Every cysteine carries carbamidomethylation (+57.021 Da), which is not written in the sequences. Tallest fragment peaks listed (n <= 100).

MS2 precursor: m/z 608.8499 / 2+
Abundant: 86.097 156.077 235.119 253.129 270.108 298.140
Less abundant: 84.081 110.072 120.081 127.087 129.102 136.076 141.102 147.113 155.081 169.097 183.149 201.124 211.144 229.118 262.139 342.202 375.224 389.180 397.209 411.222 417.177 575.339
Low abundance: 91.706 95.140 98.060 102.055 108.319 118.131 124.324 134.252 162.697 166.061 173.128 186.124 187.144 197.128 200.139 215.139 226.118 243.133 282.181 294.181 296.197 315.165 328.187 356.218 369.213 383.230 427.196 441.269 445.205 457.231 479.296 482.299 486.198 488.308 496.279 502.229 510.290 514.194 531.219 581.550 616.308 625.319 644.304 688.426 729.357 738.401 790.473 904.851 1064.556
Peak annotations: y1 = 156.077, y2 = 253.129, y4 = 479.296, b2 = 211.144, b3 = 282.181, b4 = 411.222, b5 = 510.290, b7 = 738.401, y2-H2O = 235.119, a2 = 183.149, a4 = 383.230, a5 = 482.299, PAE internal = 298.140, EVV internal = 328.187, VEL internal = 342.202, ELL internal = 356.218, PAEV internal = 397.209, VVEL internal = 441.269, EVVE internal = 457.231, PAEVV internal = 496.279, PAEVVE internal = 625.319, imm. L/I = 86.097, imm. E = 102.055, imm. H = 110.072
Match: LPAEVVELLPH
How sure: almost certain
Chemical formula: C57H93N13O16
Mass error: -0.9 ppm
Backbone bonds with an ion: 7 of 10
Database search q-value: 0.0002
Organism: Saccharomyces cerevisiae
Precursor neutral mass: 1215.685 Da
Specificity: one end was not made by the enzyme
Order not shown by the fragments: L1-P2, V6-E7

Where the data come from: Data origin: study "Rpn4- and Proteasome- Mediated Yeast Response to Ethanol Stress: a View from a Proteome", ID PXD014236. This one is from Saccharomyces cerevisiae. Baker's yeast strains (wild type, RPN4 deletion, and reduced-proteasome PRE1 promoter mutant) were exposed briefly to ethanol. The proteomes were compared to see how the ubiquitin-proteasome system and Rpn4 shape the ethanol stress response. Sample conditions: medium: YPD. Proteins were subjected to digestion with trypsin. Instrument: Q Exactive HF.